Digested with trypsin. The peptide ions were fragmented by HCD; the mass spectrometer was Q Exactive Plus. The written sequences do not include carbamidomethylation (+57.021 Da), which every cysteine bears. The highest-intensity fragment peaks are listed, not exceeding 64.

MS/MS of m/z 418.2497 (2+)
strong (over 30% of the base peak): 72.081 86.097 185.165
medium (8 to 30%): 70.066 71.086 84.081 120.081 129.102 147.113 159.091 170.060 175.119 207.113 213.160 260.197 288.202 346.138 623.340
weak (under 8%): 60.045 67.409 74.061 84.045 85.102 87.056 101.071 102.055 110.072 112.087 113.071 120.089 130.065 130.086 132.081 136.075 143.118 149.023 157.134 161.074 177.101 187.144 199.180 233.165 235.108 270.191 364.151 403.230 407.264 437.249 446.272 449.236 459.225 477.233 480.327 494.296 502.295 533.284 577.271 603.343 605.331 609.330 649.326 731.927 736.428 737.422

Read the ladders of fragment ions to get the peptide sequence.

Taking the precursor at m/z 418.2497 with its charge of 2+, we get a neutral mass of 834.485 Da.

Take water plus a proton (19.018) as the start and read the y series from the C-terminus:
y1 147.113: +128.095 = K
y2 260.197: +113.084 = L/I
y3 407.264: +147.067 = F
y4 494.296: +87.032 = S
y5 623.340: +129.044 = E
y6 736.428: +113.088 = L/I
From the end of the y ladder to the whole peptide (MH+): 99.06 = V

With a calculated mass of 834.485 Da, VIESFIK is the matched peptide. These steps cannot tell L from I.

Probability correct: 0.99
Peak identities: 147.113: y1 +K, 260.197: y2 +I, 407.264: y3 +F, 494.296: y4 +S, 623.340: y5 +E, 736.428: y6 +I, 213.160: b2 +VI, 129.102: y1-18, 130.086: y1-17, 605.331: y5-18, 185.165: a2, 207.113: int(SF-28), 235.108: int(SF), 346.138: int(ESF-18), 364.151: int(ESF), 477.233: int(IESF), 60.045: Imm-S, 72.081: Imm-V, 84.045: Imm-E-18, 84.081: Imm-K-17, 86.097: Imm-L/I, 102.055: Imm-E, 120.081: Imm-F